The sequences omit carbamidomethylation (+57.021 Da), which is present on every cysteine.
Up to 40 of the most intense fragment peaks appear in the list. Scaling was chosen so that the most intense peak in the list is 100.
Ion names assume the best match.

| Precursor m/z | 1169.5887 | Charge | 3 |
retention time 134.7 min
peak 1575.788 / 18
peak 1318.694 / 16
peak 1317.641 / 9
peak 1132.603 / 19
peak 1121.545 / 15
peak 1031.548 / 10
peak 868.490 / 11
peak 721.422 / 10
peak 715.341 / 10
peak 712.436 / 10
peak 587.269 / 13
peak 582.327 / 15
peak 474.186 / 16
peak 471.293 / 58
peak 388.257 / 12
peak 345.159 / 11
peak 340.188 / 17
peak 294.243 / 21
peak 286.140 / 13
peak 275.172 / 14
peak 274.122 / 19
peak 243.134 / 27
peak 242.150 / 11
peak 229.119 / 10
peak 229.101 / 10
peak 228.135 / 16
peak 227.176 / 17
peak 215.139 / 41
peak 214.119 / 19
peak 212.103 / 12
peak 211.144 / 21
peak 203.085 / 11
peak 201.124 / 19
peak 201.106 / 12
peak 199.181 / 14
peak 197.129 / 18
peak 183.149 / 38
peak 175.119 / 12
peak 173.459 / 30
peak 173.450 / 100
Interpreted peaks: 275.172 = y(3) | 471.293 = y(5) | 712.436 = y(7) | 243.134 = b(2) | 340.188 = b(3) | 201.124 = y(2)-NH3 | 582.327 = y(6)-NH3 | 1575.788 = y(30)-NH3++ | 215.139 = a(2) | 228.135 = int(VGA) | 286.140 = int(AVD) | 474.186 = int(PMMN) | 587.269 = int(PMMNI)
Sequence: ELPLPMMNILNGGAHADSAVDLQEFMIQPVGAK
Assignment confidence: weak
Alternatives: n/a

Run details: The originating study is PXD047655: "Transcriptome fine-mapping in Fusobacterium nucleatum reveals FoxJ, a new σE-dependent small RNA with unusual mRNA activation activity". The sample is from Fusobacterium nucleatum subsp. nucleatum ATCC 23726. Sample details: strain: ATCC 23726; material: cells; genome: NZ_CP028109.1. Digest: trypsin. Spectra from Orbitrap Fusion, fragmentation method HCD.